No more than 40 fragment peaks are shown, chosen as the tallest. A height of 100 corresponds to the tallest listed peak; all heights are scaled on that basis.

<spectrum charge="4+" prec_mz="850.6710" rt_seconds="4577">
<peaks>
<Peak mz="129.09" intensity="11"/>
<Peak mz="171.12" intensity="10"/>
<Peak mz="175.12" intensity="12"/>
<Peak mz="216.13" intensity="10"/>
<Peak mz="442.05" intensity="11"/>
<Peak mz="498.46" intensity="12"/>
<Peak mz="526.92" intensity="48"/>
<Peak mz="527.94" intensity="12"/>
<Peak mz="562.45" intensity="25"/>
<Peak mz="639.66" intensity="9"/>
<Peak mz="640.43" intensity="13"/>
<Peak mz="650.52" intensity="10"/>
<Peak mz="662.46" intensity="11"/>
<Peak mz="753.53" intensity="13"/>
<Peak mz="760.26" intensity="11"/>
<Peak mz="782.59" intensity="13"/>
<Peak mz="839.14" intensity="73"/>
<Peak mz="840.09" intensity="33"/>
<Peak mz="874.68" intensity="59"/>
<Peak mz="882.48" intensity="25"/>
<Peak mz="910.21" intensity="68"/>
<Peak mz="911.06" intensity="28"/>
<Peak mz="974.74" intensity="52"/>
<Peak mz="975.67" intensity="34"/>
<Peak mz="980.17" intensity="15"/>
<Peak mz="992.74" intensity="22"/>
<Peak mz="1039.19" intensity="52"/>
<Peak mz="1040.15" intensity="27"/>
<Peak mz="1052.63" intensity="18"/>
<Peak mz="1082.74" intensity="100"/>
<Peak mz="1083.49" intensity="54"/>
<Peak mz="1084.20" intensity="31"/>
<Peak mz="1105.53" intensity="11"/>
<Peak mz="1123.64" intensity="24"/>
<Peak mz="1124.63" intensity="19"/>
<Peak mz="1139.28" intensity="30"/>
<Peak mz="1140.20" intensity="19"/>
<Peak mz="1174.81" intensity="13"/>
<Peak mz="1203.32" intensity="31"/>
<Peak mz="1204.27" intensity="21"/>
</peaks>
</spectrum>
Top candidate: TPVVQDLELGALSEEAAGGDEDREKEILMER [0.90]
Mods: none
Formula: C142H235N39O55S
Calculated mass: 3398.6511 Da
Share of listed intensity explained: 66%
Order taken from the database: T1-D6, G18-E30
Marked peaks:
mz,ion
175.12,y(1)
839.14,y(14)++
874.68,y(15)++
910.21,y(16)++
974.74,y(17)++
1039.19,y(18)++
1082.74,y(19)++
1139.28,y(20)++
1174.81,y(21)++
1203.32,y(22)++
640.43,b(6)
753.53,b(7)
882.48,b(8)
498.46,b(9)++
1052.63,b(10)
526.92,b(10)++
1123.64,b(11)
562.45,b(11)++
662.46,b(13)++
1105.53,b(11)-H2O
171.12,a(2)
1124.63,b(11) 13C

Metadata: Sample species: Mus musculus. Sample details: strain: TX1072 female embryonic stem cell line or derived clone; material: embryonic stem cell nuclear extract; extract: anti-FLAG immunoprecipitation, on-bead digest. The protease used was trypsin. Setup: Orbitrap Fusion, HCD. MS2 resolution: low (0.5 m/z tolerance).